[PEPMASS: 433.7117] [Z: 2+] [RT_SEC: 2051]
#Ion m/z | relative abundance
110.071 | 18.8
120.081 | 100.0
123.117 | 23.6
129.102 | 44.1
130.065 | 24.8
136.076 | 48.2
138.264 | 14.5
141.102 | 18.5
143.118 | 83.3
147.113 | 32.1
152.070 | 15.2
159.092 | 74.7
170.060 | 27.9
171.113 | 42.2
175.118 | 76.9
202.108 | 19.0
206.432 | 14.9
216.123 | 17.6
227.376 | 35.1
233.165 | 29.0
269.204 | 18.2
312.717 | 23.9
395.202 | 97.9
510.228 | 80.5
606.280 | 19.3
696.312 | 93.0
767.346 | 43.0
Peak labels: [(136.08, "imm(Y)"), (143.12, "a_2"), (159.09, "imm(W)"), (171.11, "b_2"), (175.12, "y_1"), (395.20, "y_3"), (510.23, "y_4"), (696.31, "y_5"), (767.35, "y_6")]
Best hit: VAWDYGR - 0.99
Explained intensity: 56%; Cleavages seen: 5 of 6; From protein: Mechanosensitive cation channel TMEM63B (TMEM63B, Q5T3F8); Taxon: Homo sapiens; Order not fixed by the main ion series: Y5-G6

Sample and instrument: Taxonomy: Homo sapiens. Fractions in SDS/DTT were cleaned with 8 M urea on filter columns, reduced and alkylated, then trypsin-digested overnight. Nano-LC on in-house C18 columns with a 113 min gradient, positive-mode top-15 DDA HCD on an Orbitrap; label-free. Sample details: strain: ARPE-19; material: late endosomes; genotype: wild type. Proteins were subjected to digestion with trypsin. Recorded on Q Exactive HF.